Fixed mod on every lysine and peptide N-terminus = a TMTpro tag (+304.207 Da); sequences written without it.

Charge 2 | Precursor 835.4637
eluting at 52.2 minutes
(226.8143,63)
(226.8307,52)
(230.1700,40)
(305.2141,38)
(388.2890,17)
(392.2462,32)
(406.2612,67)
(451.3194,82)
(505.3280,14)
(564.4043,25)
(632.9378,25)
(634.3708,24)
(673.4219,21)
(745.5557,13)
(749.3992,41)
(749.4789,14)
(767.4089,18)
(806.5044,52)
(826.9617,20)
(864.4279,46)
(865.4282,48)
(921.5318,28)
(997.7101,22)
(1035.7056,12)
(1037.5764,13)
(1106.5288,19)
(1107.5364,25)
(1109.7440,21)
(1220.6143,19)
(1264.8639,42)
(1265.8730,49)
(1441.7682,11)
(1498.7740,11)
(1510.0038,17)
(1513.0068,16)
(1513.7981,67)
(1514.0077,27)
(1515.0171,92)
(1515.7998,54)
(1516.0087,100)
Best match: SLEDN(+0.98)GNAIK, probability 0.99
PTMs: deamidation on N5; Elemental formula: C59[13C]14H122N14[15N]4O25; Intensity explained: 35%; Backbone bonds with an ion: 8 of 9; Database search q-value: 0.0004; From protein: Uncharacterized protein (Bd0401, Q6MQQ9); Protein positions: 140-149
Fragment ions: 305.2141 [whole tag] | 392.2462 [b(1)] | 451.3194 [y(1)] | 505.3280 [b(2)] | 564.4043 [y(2)] | 634.3708 [b(3)] | 749.3992 [b(4)] | 749.4789 [y(4)] | 806.5044 [y(5)] | 864.4279 [b(5)] | 865.4282 [b(5) M+1] | 921.5318 [y(6)] | 1106.5288 [b(8)] | 1107.5364 [b(8) M+1]

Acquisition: The digesting enzyme was trypsin. Source instrument: Orbitrap Fusion Lumos.